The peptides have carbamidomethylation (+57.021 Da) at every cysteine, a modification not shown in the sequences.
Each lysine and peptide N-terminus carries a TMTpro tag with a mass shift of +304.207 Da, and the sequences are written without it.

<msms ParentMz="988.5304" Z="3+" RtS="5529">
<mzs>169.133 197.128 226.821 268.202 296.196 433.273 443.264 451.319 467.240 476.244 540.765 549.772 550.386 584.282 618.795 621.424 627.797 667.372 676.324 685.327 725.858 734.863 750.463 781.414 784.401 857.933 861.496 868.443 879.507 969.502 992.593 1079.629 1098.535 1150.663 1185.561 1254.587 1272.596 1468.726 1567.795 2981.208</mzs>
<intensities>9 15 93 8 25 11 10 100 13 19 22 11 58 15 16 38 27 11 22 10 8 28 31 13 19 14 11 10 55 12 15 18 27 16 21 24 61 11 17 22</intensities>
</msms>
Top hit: QSFNSTESSPVVFVASIEEAVK (secure, 99%)
PTMs: only the fixed ones; Intensity explained: 64%; Cleavages seen: 18 of 21; Organism: Bdellovibrio bacteriovorus; Observed mass: 2962.569 Da; Order not shown by the fragments: S2-F3, P10-V11, F13-V14
Fragment matches:
mz,ion
451.319,y1 +K
550.386,y2 +V
621.424,y3 +A
750.463,y4 +E
879.507,y5 +E
992.593,y6 +I
1079.629,y7 +S
1150.663,y8 +A
433.273,b1 +Q
667.372,b3 +SF
781.414,b4 +N
868.443,b5 +S
969.502,b6 +T
1098.535,b7 +E
1185.561,b8 +S
1272.596,b9 +S
1468.726,b11 +PV
1567.795,b12 +V
861.496,y5-H2O
1254.587,b9-H2O
169.133,PV-CO internal
197.128,PV internal
296.196,PVV internal
443.264,PVVF internal

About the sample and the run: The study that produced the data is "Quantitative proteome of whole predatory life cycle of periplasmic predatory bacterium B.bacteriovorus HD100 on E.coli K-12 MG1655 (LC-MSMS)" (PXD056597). Origin (species): Bdellovibrio bacteriovorus HD100. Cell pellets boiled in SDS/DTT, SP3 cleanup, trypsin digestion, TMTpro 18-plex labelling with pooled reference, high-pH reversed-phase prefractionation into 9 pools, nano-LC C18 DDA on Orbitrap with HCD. Experimental condition: strain: HD100 and K-12 MG1655; material: cell pellet; genotype: wild type; medium: Ca/HEPES buffer. The digest was prepared with trypsin. The instrument in this experiment was Orbitrap Fusion Lumos.